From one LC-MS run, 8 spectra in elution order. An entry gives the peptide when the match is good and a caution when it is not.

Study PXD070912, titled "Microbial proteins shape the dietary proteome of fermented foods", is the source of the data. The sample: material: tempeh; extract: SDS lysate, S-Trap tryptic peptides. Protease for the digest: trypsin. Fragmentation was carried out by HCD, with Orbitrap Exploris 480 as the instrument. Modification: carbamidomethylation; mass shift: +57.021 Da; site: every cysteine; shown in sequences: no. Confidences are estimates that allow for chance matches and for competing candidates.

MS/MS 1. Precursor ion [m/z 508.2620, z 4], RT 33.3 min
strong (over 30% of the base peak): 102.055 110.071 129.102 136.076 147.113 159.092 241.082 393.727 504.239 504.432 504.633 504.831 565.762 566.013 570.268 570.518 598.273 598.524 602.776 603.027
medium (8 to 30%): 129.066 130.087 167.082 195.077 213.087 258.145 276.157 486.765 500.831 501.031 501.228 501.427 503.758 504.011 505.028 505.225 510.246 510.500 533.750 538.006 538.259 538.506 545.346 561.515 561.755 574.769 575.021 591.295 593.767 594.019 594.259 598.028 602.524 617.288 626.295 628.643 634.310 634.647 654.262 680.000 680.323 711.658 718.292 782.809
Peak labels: 147.11 = y1; 545.35 = y5; 626.30 = b11(2+); 628.64 = b17(3+); 129.10 = y1-H2O; 130.09 = y1-NH3; 213.09 = b2-H2O; 617.29 = b11-H2O(2+); 102.06 = a1; 503.76 = p-H2O(4+); 504.01 = p-NH3(4+); 136.08 = immonium Y
Leading candidate: ETKQKAGEYTDYAAQKAK
Est. probability: 0.60

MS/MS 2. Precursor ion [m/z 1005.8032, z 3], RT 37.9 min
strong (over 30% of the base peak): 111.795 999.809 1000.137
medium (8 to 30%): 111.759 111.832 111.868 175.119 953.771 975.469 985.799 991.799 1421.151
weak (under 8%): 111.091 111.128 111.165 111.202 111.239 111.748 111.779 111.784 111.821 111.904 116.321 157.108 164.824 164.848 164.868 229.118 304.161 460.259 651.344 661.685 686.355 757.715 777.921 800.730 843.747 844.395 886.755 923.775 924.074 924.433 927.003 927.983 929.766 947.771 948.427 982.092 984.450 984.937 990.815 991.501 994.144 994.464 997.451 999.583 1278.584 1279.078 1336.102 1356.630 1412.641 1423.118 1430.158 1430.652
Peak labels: 175.12 = y1; 304.16 = y2; 460.26 = y3; 686.36 = y5; 651.34 = y10(2+); 777.92 = y12(2+); 927.00 = y15(2+); 886.76 = y21(3+); 929.77 = y22(3+); 229.12 = b2; 984.45 = b16(2+); 1278.58 = b21(2+); 1356.63 = b22(2+); 1421.15 = b23(2+); 157.11 = y1-H2O; 1412.64 = b23-NH3(2+); 999.81 = p-H2O(3+); 1000.14 = p-NH3(3+); 1279.08 = b21(2+) 13C
Leading candidate: VEEEEECEEGQIPRPRPQHPERER
Est. probability: 0.90
Calculated mass: 3014.3901 Da
Intensity explained: 49%
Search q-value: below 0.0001

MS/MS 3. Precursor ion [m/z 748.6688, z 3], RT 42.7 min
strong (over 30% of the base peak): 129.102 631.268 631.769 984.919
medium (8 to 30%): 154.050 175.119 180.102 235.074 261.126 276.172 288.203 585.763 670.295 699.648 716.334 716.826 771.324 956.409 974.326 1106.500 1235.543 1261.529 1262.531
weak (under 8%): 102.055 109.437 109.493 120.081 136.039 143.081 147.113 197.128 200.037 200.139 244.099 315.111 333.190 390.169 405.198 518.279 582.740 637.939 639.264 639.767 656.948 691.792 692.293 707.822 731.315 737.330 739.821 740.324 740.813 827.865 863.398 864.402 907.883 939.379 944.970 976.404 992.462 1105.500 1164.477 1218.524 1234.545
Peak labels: 175.12 = y1; 670.30 = y11(2+); 771.32 = y13(2+); 827.87 = y14(2+); 907.88 = y15(2+); 956.41 = y16(2+); 637.94 = y16(3+); 984.92 = y17(2+); 656.95 = y17(3+); 699.65 = y18(3+); 276.17 = b2; 333.19 = b3; 976.40 = y17-NH3(2+); 1262.53 = b11-H2O; 631.77 = b11-H2O(2+); 315.11 = int GPC; 102.06 = immonium E; 120.08 = immonium F
Leading candidate: FKGPCLSDTNCGSVCRTER
Est. probability: 0.90
Calculated mass: 2242.9882 Da
Intensity explained: 40%
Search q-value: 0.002
Probable second peptide in the scan: IM(ox)ENQSEELEEK (2+, m/z 747.83): 147.11 = y1; 261.13 = b2; 390.17 = b3; 405.20 = y3; 518.28 = y4; 863.40 = y7; 1105.50 = y9; 1234.55 = y10

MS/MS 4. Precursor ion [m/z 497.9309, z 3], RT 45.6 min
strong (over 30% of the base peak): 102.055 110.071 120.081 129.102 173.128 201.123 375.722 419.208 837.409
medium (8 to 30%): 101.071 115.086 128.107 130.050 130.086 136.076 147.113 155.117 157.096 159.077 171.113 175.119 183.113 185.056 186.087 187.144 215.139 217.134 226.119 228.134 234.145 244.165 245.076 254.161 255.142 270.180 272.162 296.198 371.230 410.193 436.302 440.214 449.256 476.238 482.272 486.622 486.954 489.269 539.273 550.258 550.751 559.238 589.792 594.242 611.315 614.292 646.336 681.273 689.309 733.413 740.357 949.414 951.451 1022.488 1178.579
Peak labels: 147.11 = y1; 244.17 = y2; 482.27 = y4; 611.32 = y5; 740.36 = y6; 837.41 = y7; 419.21 = y7(2+); 951.45 = y8; 1022.49 = y9; 1178.58 = y11; 589.79 = y11(2+); 646.34 = y12(2+); 201.12 = b2; 371.23 = b4; 129.10 = y1-H2O; 130.09 = y1-NH3; 183.11 = b2-H2O; 296.20 = b3-H2O; 173.13 = a2; 157.10 = int GV; 171.11 = int LG; 186.09 = int AN; 187.14 = int TL-CO; 215.14 = int TL; 228.13 = int GVA; 270.18 = int LGV; 272.16 = int TLG; 102.06 = immonium E; 110.07 = immonium H
Leading candidate: VTLGVANPEETHPK
Est. probability: 0.99
Calculated mass: 1490.7729 Da
Intensity explained: 58%
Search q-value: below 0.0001

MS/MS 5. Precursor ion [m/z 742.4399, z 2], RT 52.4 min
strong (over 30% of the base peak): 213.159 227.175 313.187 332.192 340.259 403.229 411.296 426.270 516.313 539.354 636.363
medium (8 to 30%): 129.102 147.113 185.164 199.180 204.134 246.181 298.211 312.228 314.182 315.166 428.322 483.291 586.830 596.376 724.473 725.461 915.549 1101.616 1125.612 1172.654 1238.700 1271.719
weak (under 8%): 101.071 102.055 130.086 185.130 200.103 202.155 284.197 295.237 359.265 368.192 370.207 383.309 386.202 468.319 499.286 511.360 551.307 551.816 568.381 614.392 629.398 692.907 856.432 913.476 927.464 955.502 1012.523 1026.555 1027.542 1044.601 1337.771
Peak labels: 147.11 = y1; 246.18 = y2; 359.27 = y3; 915.55 = y8; 1044.60 = y9; 1101.62 = y10; 551.31 = y10(2+); 1172.65 = y11; 586.83 = y11(2+); 1271.72 = y12; 636.36 = y12(2+); 692.91 = y13(2+); 213.16 = b2; 312.23 = b3; 1012.52 = b10; 1125.61 = b11; 1238.70 = b12; 1337.77 = b13; 129.10 = y1-H2O; 130.09 = y1-NH3; 185.16 = a2; 284.20 = int IVA; 315.17 = int GEK; 102.06 = immonium E
Leading candidate: VIVAGEGEKEIIVK
Est. probability: 0.99
Calculated mass: 1482.8657 Da
Intensity explained: 33%
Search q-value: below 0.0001

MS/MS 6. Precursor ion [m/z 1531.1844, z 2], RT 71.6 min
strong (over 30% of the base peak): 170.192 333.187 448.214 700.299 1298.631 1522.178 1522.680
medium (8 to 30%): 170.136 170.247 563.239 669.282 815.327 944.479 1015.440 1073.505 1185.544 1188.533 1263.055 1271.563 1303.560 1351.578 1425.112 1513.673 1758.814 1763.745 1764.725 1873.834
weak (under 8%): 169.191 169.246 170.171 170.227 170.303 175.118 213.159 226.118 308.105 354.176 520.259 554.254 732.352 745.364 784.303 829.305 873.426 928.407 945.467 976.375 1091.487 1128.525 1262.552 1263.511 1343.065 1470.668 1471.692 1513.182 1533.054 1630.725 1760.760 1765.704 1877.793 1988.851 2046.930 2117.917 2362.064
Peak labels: 175.12 = y1; 333.19 = y3; 448.21 = y4; 563.24 = y5; 700.30 = y6; 815.33 = y7; 928.41 = y8; 1015.44 = y9; 1128.53 = y10; 1185.54 = y11; 1298.63 = y12; 1470.67 = y14; 1630.73 = y15; 1758.81 = y16; 1873.83 = y17; 1988.85 = y18; 2117.92 = y19; 1271.56 = y23(2+); 1351.58 = y24(2+); 1425.11 = y25(2+); 213.16 = b2; 520.26 = b4; 745.36 = b6; 873.43 = b7; 1073.51 = b9; 1188.53 = b10; 1303.56 = b11; 1763.75 = b15; 2046.93 = b18; 2362.06 = b21; 1262.55 = y23-H2O(2+); 1263.06 = y23-NH3(2+); 1343.07 = y24-NH3(2+); 1522.18 = p-H2O(2+); 1522.68 = p-NH3(2+); 226.12 = int PQ; 308.11 = int FC; 354.18 = int PQQ; 554.25 = int PQQAE; 669.28 = int PQQAED
Leading candidate: LVFCPQQAEDDKCGDIGISIDHDDGTR
Est. probability: 0.99
Calculated mass: 3060.3553 Da
Intensity explained: 80%
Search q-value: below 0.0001

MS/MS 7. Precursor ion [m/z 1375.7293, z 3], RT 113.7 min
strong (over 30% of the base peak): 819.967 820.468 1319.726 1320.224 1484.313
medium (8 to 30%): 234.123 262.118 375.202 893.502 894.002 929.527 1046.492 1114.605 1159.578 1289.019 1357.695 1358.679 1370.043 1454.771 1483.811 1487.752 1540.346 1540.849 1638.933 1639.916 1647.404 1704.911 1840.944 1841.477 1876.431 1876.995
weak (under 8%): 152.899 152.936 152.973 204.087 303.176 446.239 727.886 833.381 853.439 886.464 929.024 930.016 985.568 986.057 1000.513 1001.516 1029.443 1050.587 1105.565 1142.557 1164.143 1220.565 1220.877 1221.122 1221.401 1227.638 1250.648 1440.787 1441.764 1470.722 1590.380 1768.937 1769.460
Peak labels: 303.18 = y2; 1638.93 = y15; 819.97 = y15(2+); 893.50 = y16(2+); 929.02 = y17(2+); 985.57 = y18(2+); 1319.73 = y24(2+); 1483.81 = y27(2+); 1540.35 = y28(2+); 262.12 = b2; 375.20 = b3; 446.24 = b4; 833.38 = b8; 1046.49 = b10; 1159.58 = b11; 1487.75 = b14; 1142.56 = b11-NH3; 1470.72 = b14-NH3; 234.12 = a2; 1370.04 = p-NH3(3+); 820.47 = y15(2+) 13C; 894.00 = y16(2+) 13C; 929.53 = y17(2+) 13C; 1320.22 = y24(2+) 13C; 1484.31 = y27(2+) 13C; 1540.85 = y28(2+) 13C
Leading candidate: NFLAGSQDNVISQIPSQVQELAFPGSAQAVEKLLKNQR
Est. probability: 0.90
Calculated mass: 4124.1655 Da
Intensity explained: 66%
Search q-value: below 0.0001

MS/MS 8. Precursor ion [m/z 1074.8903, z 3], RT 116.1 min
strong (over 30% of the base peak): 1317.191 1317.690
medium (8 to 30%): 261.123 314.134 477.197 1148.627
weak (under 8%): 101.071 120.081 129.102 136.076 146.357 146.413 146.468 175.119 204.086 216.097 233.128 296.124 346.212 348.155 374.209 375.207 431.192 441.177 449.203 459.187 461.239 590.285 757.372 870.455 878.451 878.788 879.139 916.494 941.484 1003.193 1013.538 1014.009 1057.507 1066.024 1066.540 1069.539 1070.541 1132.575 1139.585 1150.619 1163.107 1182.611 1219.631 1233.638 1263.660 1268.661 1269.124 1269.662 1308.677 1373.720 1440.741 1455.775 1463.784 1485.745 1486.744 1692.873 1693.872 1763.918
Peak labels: 175.12 = y1; 1148.63 = y10; 1263.66 = y11; 1692.87 = y15; 1763.92 = y16; 1182.61 = y22(2+); 1268.66 = y24(2+); 1317.19 = y25(2+); 1373.72 = y26(2+); 314.13 = b3; 477.20 = b4; 590.29 = b5; 1308.68 = y25-NH3(2+); 296.12 = b3-H2O; 459.19 = b4-H2O; 449.20 = a4; 348.16 = int SPY; 374.21 = int PYL; 461.24 = int SPYL; 136.08 = immonium Y; 1317.69 = y25(2+) 13C; 1693.87 = y15 13C
Leading candidate: (ac)-SSPYLPATTDSLALATEAKDPSEAISILYR
Est. probability: 0.90
Calculated mass: 3221.6344 Da
Intensity explained: 65%
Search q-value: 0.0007